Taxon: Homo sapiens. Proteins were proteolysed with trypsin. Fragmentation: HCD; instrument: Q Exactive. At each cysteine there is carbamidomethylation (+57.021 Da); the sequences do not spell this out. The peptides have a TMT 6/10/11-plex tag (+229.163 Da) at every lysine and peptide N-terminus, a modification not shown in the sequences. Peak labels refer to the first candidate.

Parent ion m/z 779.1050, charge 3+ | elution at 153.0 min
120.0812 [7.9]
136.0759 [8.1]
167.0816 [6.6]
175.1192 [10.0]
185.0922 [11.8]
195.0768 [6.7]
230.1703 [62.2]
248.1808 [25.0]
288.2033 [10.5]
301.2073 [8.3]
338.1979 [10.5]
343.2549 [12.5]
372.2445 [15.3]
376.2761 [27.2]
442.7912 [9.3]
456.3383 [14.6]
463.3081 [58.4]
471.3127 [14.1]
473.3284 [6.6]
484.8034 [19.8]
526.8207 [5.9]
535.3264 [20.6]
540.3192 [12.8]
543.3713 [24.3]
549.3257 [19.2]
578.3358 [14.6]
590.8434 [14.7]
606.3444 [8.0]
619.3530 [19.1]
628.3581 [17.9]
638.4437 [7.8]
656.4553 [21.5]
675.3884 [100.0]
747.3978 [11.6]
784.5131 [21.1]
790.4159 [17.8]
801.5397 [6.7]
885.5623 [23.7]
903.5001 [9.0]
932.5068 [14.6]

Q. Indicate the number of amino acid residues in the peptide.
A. The peptide has 17 residues.

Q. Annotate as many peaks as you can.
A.
| m/z | ion |
|---|---|
| 376.2761 | y1 |
| 463.3081 | y2 |
| 578.3358 | y3 |
| 675.3884 | y4 |
| 338.1979 | y4^2+ |
| 790.4159 | y5 |
| 903.5001 | y6 |
| 343.2549 | b1 |
| 456.3383 | b2 |
| 543.3713 | b3 |
| 656.4553 | b4 |
| 784.5131 | b5 |
| 638.4437 | b4-H2O |
| 230.1703 | tag ion |

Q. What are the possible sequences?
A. LISLQM(ox)ETTGLIDPDSK, probability 90%

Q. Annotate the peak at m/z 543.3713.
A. The identity of the m/z 543.3713 peak is b3: the first 3 residues (LIS), charge 1+.

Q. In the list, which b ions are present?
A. b1, b2, b3, b4 and b5.

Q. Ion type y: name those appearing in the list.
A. y1, y2, y3, y4, y5 and y6.